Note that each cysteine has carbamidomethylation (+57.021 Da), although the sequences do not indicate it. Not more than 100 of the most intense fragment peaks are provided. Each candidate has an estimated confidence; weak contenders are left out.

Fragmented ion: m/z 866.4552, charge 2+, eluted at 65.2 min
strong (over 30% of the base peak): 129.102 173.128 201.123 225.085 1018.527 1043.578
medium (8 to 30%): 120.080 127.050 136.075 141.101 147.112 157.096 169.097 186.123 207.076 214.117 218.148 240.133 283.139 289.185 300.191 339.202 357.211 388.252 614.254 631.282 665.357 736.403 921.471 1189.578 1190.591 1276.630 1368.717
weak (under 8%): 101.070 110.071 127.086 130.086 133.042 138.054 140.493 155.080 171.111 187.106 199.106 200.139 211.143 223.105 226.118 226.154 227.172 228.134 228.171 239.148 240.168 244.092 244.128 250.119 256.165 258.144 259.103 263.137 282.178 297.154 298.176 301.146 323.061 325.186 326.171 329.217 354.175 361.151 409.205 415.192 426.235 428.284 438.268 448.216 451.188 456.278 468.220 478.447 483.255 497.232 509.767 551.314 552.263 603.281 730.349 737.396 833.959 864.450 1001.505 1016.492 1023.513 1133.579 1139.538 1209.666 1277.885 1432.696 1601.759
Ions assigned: [(101.070, "Imm-Q"), (127.086, "internal PG-CO"), (129.102, "y1-H2O"), (130.086, "y1-NH3"), (136.075, "Imm-Y"), (147.112, "y1"), (155.080, "internal PG"), (157.096, "internal VG"), (169.097, "internal VS-H2O"), (171.111, "internal VA"), (173.128, "a2"), (187.106, "internal VS"), (200.139, "y2-H2O"), (201.123, "b2"), (218.148, "y2"), (226.118, "internal GVS-H2O"), (244.128, "internal GVS"), (256.165, "internal VGV"), (259.103, "internal SGN"), (263.137, "internal YV"), (282.178, "b3-H2O"), (283.139, "internal PGQ"), (289.185, "y3"), (300.191, "b3"), (301.146, "internal GVSG"), (329.217, "a4"), (339.202, "b4-H2O"), (354.175, "internal PGQA"), (357.211, "b4"), (388.252, "y4"), (428.284, "a5"), (438.268, "b5-H2O"), (448.216, "internal ANYV"), (456.278, "b5"), (468.220, "internal PGQAN"), (509.767, "y10++"), (551.314, "y5"), (631.282, "internal PGQANY"), (665.357, "y6"), (736.403, "y7"), (864.450, "y8"), (921.471, "y9"), (1001.505, "y10-NH3"), (1018.527, "y10"), (1189.578, "y12"), (1190.591, "y12 iso1"), (1276.630, "y13"), (1432.696, "y15")]
Candidate peptides:
  SIVGVSGNPGQANYVAAK: 99%
Mods: none; Backbone bonds with an ion: 15 of 17; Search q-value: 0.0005; Source protein: 3-oxoacyl-[acyl-carrier-protein] reductase FabG (fabG, P51831); Location: 141-158; Protein's organism: Bacillus subtilis; Neutral mass: 1730.896 Da; Residues whose order the peaks leave open: S1-I2, G7-N8

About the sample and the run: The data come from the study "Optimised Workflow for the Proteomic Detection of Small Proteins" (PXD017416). The sample material stems from Bacillus subtilis subsp. subtilis str. 168. Conditions of this sample: strain: 168 trp+; material: cells (intracellular proteins); extract: Lys-C digest; method: Q Exactive, HCD. Method used for fragmentation: HCD.